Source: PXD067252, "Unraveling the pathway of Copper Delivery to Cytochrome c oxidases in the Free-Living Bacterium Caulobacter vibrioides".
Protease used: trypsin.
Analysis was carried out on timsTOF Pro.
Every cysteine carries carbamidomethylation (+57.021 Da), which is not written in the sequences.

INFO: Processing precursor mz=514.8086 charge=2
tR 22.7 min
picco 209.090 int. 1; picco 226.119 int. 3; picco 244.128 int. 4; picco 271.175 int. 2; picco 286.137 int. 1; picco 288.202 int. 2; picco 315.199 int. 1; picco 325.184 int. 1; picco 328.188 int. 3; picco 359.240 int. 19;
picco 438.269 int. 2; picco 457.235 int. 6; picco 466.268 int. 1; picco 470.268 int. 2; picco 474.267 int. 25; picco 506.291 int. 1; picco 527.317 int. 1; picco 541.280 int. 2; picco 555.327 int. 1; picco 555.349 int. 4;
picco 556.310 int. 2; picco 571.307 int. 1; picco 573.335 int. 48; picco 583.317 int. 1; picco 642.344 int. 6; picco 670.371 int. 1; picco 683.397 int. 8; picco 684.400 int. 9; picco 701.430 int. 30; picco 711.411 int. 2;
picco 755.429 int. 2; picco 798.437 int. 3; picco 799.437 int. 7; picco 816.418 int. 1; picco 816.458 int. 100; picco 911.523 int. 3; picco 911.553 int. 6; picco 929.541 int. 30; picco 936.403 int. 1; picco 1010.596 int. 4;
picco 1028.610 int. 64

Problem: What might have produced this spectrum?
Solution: VIDKVDALR [0.99]

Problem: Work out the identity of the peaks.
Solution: 244.128 internal DK | 271.175 y2-NH3 | 288.202 y2 | 328.188 b3 | 359.240 y3 | 438.269 b4-H2O | 474.267 y4 | 506.291 prec-NH3²⁺ | 555.327 y5-H2O | 555.349 b5 | 556.310 y5-NH3 | 573.335 y5 | 670.371 b6 | 684.400 y6-NH3 | 701.430 y6 | 799.437 y7-NH3 | 816.458 y7 | 911.523 y8-H2O | 929.541 y8 | 1028.610 prec